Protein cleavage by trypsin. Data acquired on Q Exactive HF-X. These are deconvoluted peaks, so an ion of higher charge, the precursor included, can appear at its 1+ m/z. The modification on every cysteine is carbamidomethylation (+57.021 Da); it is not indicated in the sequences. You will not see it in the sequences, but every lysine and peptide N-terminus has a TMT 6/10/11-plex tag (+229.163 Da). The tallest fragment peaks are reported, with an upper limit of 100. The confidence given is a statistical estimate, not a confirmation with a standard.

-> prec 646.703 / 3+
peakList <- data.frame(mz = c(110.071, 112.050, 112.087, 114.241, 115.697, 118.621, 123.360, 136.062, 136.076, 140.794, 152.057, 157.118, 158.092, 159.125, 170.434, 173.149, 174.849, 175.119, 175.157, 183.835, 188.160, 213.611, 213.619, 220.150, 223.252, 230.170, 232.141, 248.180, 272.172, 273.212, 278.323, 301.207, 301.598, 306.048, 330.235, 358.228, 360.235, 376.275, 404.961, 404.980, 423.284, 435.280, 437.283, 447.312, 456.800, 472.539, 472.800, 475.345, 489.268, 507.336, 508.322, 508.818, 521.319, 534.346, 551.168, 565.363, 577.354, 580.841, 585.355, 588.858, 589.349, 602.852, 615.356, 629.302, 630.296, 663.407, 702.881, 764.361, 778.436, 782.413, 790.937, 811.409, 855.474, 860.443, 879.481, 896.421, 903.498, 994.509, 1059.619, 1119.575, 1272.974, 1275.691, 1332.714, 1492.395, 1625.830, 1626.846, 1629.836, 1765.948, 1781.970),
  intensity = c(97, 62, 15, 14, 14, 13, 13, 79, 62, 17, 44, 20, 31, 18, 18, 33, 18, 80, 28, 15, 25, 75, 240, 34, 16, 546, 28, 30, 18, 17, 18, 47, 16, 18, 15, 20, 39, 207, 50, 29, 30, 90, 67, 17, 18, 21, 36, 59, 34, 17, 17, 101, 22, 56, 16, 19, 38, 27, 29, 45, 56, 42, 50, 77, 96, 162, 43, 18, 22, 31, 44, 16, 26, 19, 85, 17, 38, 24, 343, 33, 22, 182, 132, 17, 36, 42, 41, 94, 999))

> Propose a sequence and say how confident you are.
- AKTNADTDGMVK [very strong]

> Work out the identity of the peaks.
376.28 -> y1 +K, 475.35 -> y2 +V, 663.41 -> y4 +GM, 778.44 -> y5 +D, 879.48 -> y6 +T, 994.51 -> y7 +D, 301.21 -> b1 +A, 437.28 -> b4^2 +KTN, 472.80 -> b5^2 +A, 1059.62 -> b6 +D, 580.84 -> b7^2 +T, 1275.69 -> b8 +D, 1332.71 -> b9 +G, 273.21 -> a1, 230.17 -> tag ion

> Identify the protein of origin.
Dihydrolipoyl dehydrogenase, mitochondrial (DLD, P09622), residues 429 to 440.

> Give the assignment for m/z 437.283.
m/z 437.283 = b4^2; the first 4 residues (AKTN), charge 2+.

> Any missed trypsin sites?
No cut occurred after K2, so the count is 1.